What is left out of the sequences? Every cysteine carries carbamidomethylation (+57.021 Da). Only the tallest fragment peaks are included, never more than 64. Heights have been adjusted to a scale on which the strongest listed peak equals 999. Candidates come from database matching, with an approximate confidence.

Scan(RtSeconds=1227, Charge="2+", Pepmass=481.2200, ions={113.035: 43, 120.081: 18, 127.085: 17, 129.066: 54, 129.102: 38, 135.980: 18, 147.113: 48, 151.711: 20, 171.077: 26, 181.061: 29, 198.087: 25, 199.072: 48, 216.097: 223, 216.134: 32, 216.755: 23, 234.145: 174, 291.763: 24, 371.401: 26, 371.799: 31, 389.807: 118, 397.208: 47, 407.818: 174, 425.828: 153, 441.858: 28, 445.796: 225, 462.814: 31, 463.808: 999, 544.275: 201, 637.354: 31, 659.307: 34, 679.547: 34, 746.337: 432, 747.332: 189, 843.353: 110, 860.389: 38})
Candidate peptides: {"TNSDFYSK": "90%"}
PTMs: none; Molecular formula: C42H60N10O16; Calculated monoisotopic mass: 960.4189 Da; Precursor mass error: +6.8 ppm; Explained intensity: 39%; Protein match: Plasma membrane calcium-transporting ATPase 2 (ATP2B2, Q01814)
Fragment ions:
- immonium F, 120.081
- y1-18, 129.102
- y1, 147.113
- b2-18, 198.087
- b2-17, 199.072
- b2, 216.097
- y2-18, 216.134
- y2, 234.145
- y3, 397.208
- y4, 544.275
- y5, 659.307
- y6, 746.337
- y7-17, 843.353
- y7, 860.389

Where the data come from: The sample material stems from Homo sapiens. MS/MS fragmentation: HCD.